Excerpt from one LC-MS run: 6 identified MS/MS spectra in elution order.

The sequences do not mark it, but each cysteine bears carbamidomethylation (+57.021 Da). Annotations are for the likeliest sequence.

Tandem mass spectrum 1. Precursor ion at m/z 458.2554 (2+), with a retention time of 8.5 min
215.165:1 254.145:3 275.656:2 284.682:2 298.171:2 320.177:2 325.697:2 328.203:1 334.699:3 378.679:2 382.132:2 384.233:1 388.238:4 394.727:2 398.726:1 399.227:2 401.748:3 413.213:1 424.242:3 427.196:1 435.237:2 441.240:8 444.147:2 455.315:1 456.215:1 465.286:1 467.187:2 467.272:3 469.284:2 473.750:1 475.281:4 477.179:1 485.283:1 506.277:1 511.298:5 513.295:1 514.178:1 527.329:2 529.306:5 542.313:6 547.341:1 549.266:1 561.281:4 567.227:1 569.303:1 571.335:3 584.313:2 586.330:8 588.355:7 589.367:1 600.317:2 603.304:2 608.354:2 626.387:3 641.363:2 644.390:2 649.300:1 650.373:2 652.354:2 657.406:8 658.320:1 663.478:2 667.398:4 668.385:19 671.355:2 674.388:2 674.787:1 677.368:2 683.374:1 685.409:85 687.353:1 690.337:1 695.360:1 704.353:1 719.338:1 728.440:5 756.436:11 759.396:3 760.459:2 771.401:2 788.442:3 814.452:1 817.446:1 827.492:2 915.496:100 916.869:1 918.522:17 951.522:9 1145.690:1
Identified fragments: 388.238 y3 | 475.281 y4 | 588.355 y5 | 685.409 y6 | 814.452 y7 | 441.240 b4 | 571.335 y5-17 | 667.398 y6-18 | 668.385 y6-17 | 334.699 y6-17^2 | 398.726 y7-18^2 | 915.496 parent | 511.298 internal-PLSGR
Possible sequences:
* TEPLSGRR (99%)
Modified residues: none; Monoisotopic mass: 914.4934 Da; Intensity explained: 57%; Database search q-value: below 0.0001; Organism: Flavobacterium johnsoniae

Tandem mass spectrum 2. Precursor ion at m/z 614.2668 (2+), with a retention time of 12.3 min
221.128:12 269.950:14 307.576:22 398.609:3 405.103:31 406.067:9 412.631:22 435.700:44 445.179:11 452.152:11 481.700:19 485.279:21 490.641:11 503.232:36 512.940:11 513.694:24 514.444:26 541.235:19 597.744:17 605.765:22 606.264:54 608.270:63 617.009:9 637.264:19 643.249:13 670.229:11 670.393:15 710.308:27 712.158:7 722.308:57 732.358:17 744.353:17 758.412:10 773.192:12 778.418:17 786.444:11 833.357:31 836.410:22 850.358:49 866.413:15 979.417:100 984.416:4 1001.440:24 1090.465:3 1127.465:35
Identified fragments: 608.270 y5 | 722.308 y6 | 850.358 y7 | 979.417 y8 | 503.232 y4-18 | 833.357 y7-17 | 481.700 y8-17^2 | 221.128 a2 | 605.765 parent-17^2
Possible sequences:
* FTEQNSENMK (90%)
Modified residues: none; Monoisotopic mass: 1226.5238 Da; Intensity explained: 38%; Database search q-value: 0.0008

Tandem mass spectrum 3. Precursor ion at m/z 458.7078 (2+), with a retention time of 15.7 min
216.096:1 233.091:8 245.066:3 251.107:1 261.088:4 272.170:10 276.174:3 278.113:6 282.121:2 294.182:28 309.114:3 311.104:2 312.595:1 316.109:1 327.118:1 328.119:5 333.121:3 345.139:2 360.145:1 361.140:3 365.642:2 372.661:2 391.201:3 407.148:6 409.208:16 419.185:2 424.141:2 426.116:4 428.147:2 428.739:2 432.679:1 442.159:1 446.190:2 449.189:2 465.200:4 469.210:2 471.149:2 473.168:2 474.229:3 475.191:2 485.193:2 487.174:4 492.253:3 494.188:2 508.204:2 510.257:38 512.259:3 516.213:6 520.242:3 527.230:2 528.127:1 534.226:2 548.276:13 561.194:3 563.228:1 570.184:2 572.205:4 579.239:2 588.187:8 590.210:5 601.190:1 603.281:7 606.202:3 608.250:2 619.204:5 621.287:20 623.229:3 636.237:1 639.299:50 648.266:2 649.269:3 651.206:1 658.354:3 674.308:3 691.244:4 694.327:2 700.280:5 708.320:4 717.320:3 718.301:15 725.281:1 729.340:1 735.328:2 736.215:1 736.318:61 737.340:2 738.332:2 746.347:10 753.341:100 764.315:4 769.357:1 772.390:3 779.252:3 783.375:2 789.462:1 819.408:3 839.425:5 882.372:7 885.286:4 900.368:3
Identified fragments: 294.182 y2 | 409.208 y3 | 510.257 y4 | 639.299 y5 | 753.341 y6 | 278.113 b2 | 508.204 b4 | 623.229 b5 | 391.201 y3-18 | 621.287 y5-18 | 735.328 y6-18 | 736.318 y6-17 | 261.088 b2-17 | 606.202 b5-17 | 345.139 internal-NET
Possible sequences:
* YNETDFK (99%)
Modified residues: none; Monoisotopic mass: 915.3974 Da; Intensity explained: 55%; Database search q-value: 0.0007

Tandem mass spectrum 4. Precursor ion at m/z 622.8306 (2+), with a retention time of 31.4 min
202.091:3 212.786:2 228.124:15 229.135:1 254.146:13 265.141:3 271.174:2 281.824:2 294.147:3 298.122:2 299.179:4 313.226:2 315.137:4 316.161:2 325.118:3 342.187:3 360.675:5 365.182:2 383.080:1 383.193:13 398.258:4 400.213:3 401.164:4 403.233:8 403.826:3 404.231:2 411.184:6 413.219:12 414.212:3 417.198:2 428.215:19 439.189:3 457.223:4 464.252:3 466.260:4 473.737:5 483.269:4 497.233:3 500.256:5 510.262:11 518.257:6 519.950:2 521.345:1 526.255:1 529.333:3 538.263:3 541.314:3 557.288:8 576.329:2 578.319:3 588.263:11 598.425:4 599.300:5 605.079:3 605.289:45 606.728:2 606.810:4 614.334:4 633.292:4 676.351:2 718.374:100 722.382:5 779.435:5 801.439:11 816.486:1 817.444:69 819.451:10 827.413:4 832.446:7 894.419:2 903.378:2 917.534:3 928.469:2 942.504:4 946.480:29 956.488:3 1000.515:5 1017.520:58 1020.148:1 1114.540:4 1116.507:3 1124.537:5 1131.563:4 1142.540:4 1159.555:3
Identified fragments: 403.233 y3 | 518.257 y4 | 605.289 y5 | 718.374 y6 | 817.444 y7 | 946.480 y8 | 1017.520 y9 | 1131.563 y10 | 428.215 b4 | 588.263 y5-17 | 294.147 y5-18^2 | 928.469 y8-18 | 1114.540 y10-17 | 411.184 b4-17 | 510.262 b5-17 | 271.174 a3
Possible sequences:
* LNAEVLSDEVR (99%)
Modified residues: none; Monoisotopic mass: 1243.6408 Da; Intensity explained: 58%; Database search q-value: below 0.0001; Organism: Flavobacterium johnsoniae

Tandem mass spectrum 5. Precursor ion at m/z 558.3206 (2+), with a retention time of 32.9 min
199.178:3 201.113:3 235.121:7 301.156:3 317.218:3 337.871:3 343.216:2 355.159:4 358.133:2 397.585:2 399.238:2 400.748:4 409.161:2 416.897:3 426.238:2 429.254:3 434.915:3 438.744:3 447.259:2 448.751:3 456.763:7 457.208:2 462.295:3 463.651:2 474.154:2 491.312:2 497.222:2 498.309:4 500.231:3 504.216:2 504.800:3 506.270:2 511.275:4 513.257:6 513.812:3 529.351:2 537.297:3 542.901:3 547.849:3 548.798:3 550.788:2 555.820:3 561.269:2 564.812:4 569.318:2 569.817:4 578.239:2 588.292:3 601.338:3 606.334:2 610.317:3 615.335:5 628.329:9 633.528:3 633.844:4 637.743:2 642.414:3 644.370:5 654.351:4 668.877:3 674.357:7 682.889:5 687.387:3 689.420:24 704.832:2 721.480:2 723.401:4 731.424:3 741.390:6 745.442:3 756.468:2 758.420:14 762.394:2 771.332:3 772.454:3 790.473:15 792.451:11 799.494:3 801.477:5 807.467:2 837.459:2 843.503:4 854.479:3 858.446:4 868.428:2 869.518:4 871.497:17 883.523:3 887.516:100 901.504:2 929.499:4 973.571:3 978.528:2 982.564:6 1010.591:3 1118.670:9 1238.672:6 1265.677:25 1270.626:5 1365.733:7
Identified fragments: 462.295 y4 | 689.420 y6 | 790.473 y7 | 887.516 y8 | 654.351 b6 | 772.454 y7-18 | 869.518 y8-18 | 426.238 internal-IPTN
Possible sequences:
* DIPTNITTIK (90%)
Modified residues: none; Monoisotopic mass: 1114.6234 Da; Intensity explained: 30%; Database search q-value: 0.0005

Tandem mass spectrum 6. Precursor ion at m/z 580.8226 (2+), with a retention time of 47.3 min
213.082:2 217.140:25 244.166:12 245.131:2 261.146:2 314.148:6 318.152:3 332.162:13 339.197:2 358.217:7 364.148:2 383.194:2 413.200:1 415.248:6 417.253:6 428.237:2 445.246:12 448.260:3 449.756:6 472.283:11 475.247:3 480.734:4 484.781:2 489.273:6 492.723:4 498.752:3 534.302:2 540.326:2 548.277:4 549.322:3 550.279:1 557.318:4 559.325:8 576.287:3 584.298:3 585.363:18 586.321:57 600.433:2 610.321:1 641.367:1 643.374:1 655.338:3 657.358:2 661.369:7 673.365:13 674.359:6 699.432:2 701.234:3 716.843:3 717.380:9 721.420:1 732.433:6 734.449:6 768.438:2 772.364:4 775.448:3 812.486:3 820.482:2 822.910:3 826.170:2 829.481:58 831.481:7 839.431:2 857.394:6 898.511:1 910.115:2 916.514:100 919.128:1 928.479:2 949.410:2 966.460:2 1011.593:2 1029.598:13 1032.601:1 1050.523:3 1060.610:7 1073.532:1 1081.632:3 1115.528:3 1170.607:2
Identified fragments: 244.166 y2 | 472.283 y4 | 585.363 y5 | 732.433 y6 | 829.481 y7 | 415.248 y7^2 | 916.514 y8 | 1029.598 y9 | 245.131 b2 | 332.162 b3 | 576.287 b5 | 898.511 y8-18 | 449.756 y8-18^2 | 1011.593 y9-18 | 314.148 b3-18 | 217.140 a2 | 445.246 internal-LSPF | 489.273 internal-FLLD | 586.321 internal-PFLLD
Possible sequences:
* MLSPFLLDPK (99%)
Modified residues: none; Monoisotopic mass: 1159.6311 Da; Intensity explained: 64%; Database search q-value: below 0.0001; Organism: Flavobacterium johnsoniae

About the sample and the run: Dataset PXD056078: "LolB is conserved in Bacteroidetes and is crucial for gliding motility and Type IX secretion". The origin of the sample is Flavobacterium johnsoniae. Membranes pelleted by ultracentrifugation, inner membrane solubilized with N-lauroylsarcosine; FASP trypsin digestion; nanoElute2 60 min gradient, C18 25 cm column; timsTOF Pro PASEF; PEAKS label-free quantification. Cleaved with trypsin. Spectra were acquired on timsTOF Pro.